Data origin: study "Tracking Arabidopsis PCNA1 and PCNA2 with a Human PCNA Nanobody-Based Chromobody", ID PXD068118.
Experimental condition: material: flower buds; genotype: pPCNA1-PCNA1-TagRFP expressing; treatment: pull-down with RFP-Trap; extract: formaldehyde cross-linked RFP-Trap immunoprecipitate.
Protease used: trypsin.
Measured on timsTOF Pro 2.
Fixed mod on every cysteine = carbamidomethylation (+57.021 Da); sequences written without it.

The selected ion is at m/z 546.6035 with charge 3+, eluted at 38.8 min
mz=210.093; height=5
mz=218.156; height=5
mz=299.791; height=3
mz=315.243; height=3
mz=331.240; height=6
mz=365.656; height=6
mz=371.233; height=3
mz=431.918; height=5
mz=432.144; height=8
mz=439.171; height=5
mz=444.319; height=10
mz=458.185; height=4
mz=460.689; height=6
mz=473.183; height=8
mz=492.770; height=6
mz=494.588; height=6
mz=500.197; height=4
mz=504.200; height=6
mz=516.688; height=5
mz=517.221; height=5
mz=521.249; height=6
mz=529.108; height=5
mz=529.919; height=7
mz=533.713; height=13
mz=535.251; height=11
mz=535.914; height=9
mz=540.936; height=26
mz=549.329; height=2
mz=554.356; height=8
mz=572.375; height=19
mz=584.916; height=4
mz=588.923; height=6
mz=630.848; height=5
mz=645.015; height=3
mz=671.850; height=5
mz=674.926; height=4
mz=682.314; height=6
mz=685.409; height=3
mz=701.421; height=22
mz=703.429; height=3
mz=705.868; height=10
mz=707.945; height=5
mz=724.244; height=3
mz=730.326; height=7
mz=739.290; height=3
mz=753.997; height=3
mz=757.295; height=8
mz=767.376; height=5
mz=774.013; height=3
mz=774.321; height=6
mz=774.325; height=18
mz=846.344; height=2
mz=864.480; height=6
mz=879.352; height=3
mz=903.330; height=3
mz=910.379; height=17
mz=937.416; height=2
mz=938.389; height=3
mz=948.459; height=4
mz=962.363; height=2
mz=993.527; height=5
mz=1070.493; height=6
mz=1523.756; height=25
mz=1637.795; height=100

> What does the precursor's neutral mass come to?
Using (m/z − 1.00728) × 3, the mass is 1636.789 Da.

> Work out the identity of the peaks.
{"444.319": "y4", "500.197": "b4-NH3", "517.221": "b4", "533.713": "b8++", "572.375": "y5", "701.421": "y6", "757.295": "b6-NH3", "774.321": "b6", "864.480": "y7", "993.527": "y8", "1523.756": "y12", "1637.795": "prec"}

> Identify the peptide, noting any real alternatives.
NDMRQEYEQLIAK
Reliability: secure, 99%
Close rivals: nothing close

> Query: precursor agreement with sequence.
Calculated m/z 546.6032 implies an error of +0.5 ppm.

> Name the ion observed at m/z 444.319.
What appears at m/z 444.319 is y4, namely the last 4 residues (LIAK), charge 1+.